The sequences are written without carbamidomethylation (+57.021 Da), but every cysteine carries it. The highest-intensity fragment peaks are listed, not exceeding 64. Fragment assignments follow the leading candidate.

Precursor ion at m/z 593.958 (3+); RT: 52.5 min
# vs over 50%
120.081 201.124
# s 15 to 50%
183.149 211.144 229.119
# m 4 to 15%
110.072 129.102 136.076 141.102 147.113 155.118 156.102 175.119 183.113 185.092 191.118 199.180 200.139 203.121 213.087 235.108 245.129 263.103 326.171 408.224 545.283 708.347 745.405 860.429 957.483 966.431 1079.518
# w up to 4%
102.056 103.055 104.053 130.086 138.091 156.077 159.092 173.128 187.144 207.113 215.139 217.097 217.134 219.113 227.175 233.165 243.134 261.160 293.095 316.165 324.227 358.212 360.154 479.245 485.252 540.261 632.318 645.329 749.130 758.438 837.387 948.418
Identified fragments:
y1 +K	147.11
y4 +GGF	408.22
y5 +H	545.28
y6 +Y	708.35
y7 +E	837.39
y8 +E	966.43
y9 +I	1079.52
y9 2+	540.26
y11 2+ +PI	645.33
b2 +DL	229.12
y1-H2O	129.10
y1-NH3	130.09
y8-H2O	948.42
a2	201.12
internal PI-CO	183.15
internal DP-CO	185.09
internal II-CO	199.18
internal PI	211.14
internal DP	213.09
internal IE-CO	215.14
internal II	227.18
internal LF-CO	233.17
internal FD-CO	235.11
internal IE	243.13
internal LF	261.16
internal FD	263.10
internal PII	324.23
internal DPI	326.17
internal FDP	360.15
imm(E)	102.06
imm(H)	110.07
imm(F)	120.08
imm(Y)	136.08
Matches:
1. DLFDPIIEEYHGGFK | very high
Mods: none
Formula: C84H118N18O25
Share of listed intensity explained: 75%
Precursor neutral mass: 1778.852 Da
Specificity: one end was not made by the enzyme

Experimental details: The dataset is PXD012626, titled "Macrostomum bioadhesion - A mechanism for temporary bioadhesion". Organism: Macrostomum lignano. The sample: strain: DV1. Protease for the digest: trypsin. MS/MS on Q Exactive, fragmentation by HCD.